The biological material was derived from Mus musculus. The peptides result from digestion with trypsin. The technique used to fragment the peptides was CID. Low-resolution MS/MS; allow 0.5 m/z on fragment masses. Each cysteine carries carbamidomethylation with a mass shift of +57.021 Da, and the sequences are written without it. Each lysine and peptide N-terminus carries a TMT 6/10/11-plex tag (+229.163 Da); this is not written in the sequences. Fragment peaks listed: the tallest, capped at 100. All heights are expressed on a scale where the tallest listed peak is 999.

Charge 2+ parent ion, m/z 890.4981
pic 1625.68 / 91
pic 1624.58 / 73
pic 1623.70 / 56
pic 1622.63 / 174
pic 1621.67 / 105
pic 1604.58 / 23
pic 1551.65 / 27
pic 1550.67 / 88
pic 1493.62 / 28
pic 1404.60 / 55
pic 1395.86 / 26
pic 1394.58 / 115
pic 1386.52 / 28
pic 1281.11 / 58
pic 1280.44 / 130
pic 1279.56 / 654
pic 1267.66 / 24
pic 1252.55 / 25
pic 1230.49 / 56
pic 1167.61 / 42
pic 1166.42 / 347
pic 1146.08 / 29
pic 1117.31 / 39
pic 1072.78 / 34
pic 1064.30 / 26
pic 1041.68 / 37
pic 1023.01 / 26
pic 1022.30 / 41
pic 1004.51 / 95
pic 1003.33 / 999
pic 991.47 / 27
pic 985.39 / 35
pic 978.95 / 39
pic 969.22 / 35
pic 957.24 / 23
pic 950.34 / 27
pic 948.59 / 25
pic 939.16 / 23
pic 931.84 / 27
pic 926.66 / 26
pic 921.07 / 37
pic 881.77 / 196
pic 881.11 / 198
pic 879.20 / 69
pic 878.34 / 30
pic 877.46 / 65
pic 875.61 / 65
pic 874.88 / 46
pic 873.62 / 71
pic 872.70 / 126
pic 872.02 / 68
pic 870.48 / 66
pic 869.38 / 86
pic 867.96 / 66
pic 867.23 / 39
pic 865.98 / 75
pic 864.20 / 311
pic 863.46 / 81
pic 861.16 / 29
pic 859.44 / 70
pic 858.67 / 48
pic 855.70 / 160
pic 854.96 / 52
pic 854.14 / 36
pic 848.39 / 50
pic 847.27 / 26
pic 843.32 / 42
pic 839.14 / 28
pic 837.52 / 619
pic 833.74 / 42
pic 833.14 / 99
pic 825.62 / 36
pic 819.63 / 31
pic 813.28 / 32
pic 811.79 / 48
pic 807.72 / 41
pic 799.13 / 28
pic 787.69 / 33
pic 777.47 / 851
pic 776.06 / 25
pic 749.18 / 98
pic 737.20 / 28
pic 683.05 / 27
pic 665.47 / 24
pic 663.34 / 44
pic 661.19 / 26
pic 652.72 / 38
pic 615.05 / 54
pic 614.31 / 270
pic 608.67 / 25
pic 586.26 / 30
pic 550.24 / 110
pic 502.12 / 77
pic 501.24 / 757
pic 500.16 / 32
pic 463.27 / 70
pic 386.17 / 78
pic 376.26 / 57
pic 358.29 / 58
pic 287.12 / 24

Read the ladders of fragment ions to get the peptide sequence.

Precursor at m/z 890.4981 and 2+, hence neutral mass 1778.982 Da.

y series, C-terminal end first, starting from the mass of water plus a proton (19.018):
y1 376.26: +357.24 = K(+229.16)
y2 463.27: +87.01 = S
y3 550.24: +86.97 = S
y4 663.34: +113.10 = L/I
y? 1003.33: +339.99 = residues left unassigned
y? 1166.42: +163.09 = Y
y? 1279.56: +113.14 = L/I
y? 1394.58: +115.02 = D
y? 1493.62: +99.04 = V
Interval from the last y ion to the full peptide (MH+): 286.37 = G with the terminal +229.16

Stepping through the b ions from the N-terminus, beginning from a proton (1.007):
b1 287.12: +286.11 = G with the terminal +229.16
b2 386.17: +99.05 = V
b3 501.24: +115.07 = D
b4 614.31: +113.07 = L/I
b? 1230.49: +616.18 = residues left unassigned
b? 1404.60: +174.11 = maybe S + S
Last b ion to whole peptide (MH+, less water): 357.38 = K(+229.16)

So far the sequence reads GVDLY[339.99 Da]LSSK, with masses in place of the unread parts. L stands for leucine or isoleucine, which have the same mass.

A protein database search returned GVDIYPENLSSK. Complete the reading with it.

PEN weighs 340.138, for the gap of 339.99.
The peptide's calculated mass is 1778.982 Da.

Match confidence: secure, 99%
Labelled peaks:
y1: 376.26
y2: 463.27
y3: 550.24
y4: 663.34
y7: 1003.33
y8: 1166.42
y9: 1279.56
y10: 1394.58
y11: 1493.62
b1: 287.12
b2: 386.17
b3: 501.24
b4: 614.31
b9: 1230.49
b11: 1404.60
a4: 586.26
a5: 749.18
y5 or b5: 777.47
prec-H2O++: 881.11
b3 M+1: 502.12
y7 M+1: 1004.51
y8 M+1: 1167.61
y9 M+1: 1280.44